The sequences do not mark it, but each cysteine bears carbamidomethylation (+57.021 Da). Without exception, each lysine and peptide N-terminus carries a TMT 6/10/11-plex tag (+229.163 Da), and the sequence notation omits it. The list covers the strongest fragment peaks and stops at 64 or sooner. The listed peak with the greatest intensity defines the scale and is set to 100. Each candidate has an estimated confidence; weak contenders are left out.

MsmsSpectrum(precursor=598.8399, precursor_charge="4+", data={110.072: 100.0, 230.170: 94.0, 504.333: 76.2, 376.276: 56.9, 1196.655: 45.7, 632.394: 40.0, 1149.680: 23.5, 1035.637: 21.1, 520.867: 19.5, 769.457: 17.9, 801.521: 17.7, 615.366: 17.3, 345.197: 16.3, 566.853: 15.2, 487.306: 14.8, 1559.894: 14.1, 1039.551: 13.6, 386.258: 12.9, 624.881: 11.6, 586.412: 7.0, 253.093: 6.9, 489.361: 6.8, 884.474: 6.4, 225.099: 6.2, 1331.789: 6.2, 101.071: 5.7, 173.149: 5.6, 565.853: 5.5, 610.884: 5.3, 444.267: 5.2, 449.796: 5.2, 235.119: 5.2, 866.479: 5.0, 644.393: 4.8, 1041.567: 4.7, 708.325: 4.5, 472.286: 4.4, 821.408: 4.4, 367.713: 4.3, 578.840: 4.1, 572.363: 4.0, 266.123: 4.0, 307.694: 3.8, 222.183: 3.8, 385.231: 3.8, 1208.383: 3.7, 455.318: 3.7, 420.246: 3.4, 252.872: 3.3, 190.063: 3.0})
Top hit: DVKPHNVM[Oxidation]IDHQQK (confidence 99%)
PTMs: oxidation on M8
Formula: C96[13C]12H177N26[15N]3O29S
Explained intensity: 75%
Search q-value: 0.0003
From protein: Casein kinase II subunit alpha' (CSNK2A2, P19784)
Location: 157-170
Protein's organism: Homo sapiens
Observed mass: 2391.330 Da
Peak assignments: 101.071 imm. Q, 110.072 imm. H, 225.099 internal-DH-CO, 230.170 whole tag, 235.119 internal-PH, 253.093 internal-DH, 266.123 internal-HQ, 345.197 b1, 376.276 y1, 385.231 y4^2+, 444.267 b2, 449.796 b4^2+, 455.318 internal-KP, 487.306 y2-NH3, 504.333 y2, 615.366 y3-NH3, 624.881 b7^2+, 632.394 y3, 769.457 y4, 801.521 b3, 866.479 y5-H2O, 884.474 y5, 1035.637 b5, 1149.680 b6, 1331.789 b8-CH4SO, 1559.894 b10-CH4SO

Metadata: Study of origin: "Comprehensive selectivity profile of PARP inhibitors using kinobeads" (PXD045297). Sample species: Homo sapiens. Sample details: material: lysate mix of HEK293, K-562, HepG2 cells and placenta; method: kinobeads pull-down, TMT labelled. Enzyme: trypsin.